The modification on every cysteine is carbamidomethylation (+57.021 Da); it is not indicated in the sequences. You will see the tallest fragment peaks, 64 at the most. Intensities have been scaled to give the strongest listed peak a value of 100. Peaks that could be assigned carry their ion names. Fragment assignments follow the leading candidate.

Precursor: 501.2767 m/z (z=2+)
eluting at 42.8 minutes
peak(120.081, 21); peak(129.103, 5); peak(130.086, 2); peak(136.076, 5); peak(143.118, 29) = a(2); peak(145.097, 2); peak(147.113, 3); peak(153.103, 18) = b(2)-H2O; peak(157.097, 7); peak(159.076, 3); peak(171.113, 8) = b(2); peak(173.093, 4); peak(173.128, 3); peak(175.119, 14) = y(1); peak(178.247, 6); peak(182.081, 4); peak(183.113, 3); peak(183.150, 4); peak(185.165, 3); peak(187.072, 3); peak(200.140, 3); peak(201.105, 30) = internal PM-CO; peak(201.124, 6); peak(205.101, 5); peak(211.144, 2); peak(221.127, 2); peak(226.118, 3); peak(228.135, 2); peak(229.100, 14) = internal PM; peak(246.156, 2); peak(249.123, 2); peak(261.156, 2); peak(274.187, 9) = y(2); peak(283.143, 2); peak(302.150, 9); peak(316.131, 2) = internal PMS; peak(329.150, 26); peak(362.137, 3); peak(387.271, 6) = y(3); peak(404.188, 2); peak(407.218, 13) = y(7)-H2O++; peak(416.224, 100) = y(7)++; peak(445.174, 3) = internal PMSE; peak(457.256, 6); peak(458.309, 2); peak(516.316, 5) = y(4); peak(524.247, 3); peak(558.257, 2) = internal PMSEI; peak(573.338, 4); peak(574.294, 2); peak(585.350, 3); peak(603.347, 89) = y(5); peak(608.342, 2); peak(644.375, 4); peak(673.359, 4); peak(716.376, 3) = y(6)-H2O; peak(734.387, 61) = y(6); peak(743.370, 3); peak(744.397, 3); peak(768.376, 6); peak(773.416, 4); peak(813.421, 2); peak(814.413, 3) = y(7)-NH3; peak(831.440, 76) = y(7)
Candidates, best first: {"AVPMSEIVR": 0.99}
PTMs: none
Molecular formula: C43H76N12O13S
Precursor error: +1.3 ppm
Bond coverage: 7 of 8
Protein match: Phenylacetate-coenzyme A ligase (Moth_0513, Q2RL46)
Protein positions: 78-86
Neutral mass: 1000.539 Da

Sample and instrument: This one is from Moorella thermoacetica ATCC 39073. Digestion protease: trypsin. Peptides were fragmented with HCD and the spectra were recorded on Orbitrap Fusion Lumos.